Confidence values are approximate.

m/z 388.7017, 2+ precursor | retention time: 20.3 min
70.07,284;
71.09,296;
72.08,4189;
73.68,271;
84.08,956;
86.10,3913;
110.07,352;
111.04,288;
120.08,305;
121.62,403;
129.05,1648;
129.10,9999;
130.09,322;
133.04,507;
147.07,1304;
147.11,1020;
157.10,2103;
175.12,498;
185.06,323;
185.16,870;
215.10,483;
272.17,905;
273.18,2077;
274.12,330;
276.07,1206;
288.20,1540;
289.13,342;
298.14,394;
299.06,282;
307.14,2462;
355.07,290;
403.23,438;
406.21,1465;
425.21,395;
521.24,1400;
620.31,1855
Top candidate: GVVDVC[+57.0215]K (confidence 99%)
PTMs: carbamidomethylation on C6 | Molecular formula: C32H57N9O11S | Theoretical neutral mass: 775.3898 Da | Explained intensity: 59% | Protein match: Complement factor B (CFB, P00751) | Position in protein: 720-726 | Species: Homo sapiens | Neutral mass: 775.389 Da
Assigned peaks:
147.11  y1
307.14  y2
406.21  y3
521.24  y4
620.31  y5
157.10  b2
130.09  y1-NH3
289.13  y2-H2O
129.10  a2
215.10  int. VD
72.08  Imm-V
84.08  Imm-K-NH3
133.04  Imm-C(cam)

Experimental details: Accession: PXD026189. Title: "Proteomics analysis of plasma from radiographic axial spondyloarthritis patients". The sample derives from Homo sapiens. Conditions of this sample: material: depleted plasma; treatment: adalimumab; clinical group: axial spondyloarthritis, responder. Digest: trypsin. Recorded on Q Exactive HF.